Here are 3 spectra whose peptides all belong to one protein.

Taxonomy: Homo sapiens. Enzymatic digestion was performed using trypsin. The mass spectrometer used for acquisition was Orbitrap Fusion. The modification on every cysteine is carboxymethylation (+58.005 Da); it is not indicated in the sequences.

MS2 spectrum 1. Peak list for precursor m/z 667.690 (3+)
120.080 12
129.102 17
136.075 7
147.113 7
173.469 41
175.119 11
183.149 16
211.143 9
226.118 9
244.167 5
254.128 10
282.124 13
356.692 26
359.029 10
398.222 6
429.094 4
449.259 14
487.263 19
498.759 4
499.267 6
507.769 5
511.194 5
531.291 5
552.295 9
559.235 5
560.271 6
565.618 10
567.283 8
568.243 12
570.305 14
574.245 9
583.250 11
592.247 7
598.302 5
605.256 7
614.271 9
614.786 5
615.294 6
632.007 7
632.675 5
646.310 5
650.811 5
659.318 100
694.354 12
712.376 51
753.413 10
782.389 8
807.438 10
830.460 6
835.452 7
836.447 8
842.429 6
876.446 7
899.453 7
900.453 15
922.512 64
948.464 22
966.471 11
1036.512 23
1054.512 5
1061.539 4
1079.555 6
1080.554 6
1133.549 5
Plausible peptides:
1) IFHTAPDPSIPLPQPQSR (99%)
Explained peaks: 120.080 imm F, 175.119 y1, 356.692 y6++, 398.222 b3, 487.263 y4, 499.267 b4, 552.295 b5-H2O, 570.305 b5, 598.302 y5-NH3, 712.376 y6, 782.389 b7, 922.512 y8, 948.464 b9-H2O, 966.471 b9, 1061.539 b10-H2O, 1079.555 b10, 1080.554 b10 13C

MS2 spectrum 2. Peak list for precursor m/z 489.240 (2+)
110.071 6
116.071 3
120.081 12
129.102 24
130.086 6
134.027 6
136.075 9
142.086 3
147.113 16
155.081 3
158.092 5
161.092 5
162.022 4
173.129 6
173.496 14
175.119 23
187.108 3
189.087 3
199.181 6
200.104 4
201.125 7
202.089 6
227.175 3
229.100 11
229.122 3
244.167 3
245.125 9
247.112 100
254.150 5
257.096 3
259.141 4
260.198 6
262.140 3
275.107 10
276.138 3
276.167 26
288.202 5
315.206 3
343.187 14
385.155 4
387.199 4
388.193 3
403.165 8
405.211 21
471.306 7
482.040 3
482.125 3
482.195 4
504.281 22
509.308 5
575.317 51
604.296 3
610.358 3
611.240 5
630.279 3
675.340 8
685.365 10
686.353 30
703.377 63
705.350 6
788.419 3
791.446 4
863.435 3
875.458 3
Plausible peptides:
1) CIQAVETR (99%)
Explained peaks: 134.027 a1, 158.092 y1-NH3, 175.119 y1, 200.104 internal QA, 247.112 a2, 257.096 b2-H2O, 259.141 y2-NH3, 275.107 b2, 276.167 y2, 343.187 y6-H2O++, 385.155 b3-H2O, 387.199 y3-H2O, 403.165 b3, 405.211 y3, 504.281 y4, 575.317 y5, 685.365 y6-H2O, 686.353 y6-NH3, 703.377 y6

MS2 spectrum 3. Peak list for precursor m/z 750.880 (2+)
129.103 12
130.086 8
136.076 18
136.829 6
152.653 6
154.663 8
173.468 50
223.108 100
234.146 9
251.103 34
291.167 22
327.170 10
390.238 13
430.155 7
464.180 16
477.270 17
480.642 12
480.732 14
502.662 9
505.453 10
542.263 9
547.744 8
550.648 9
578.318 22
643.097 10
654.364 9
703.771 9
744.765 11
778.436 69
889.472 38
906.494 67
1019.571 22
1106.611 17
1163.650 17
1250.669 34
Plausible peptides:
1) SYSGSIQSLTSVGSK (99%)
Explained peaks: 129.103 y1-H2O, 130.086 y1-NH3, 136.076 imm Y, 223.108 a2, 234.146 y2, 251.103 b2, 291.167 y3, 390.238 y4, 464.180 b5-H2O, 477.270 y5, 578.318 y6, 778.436 y8, 889.472 y9-NH3, 906.494 y9, 1019.571 y10, 1106.611 y11, 1250.669 y13

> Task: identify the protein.
Rho GTPase-activating protein 42 (ARHGAP42, A6NI28).

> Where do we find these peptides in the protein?
CIQAVETR (401-408), IFHTAPDPSIPLPQPQSR (571-588), SYSGSIQSLTSVGSK (749-763).

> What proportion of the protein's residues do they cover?
Coverage = 41/874 residues = 5%.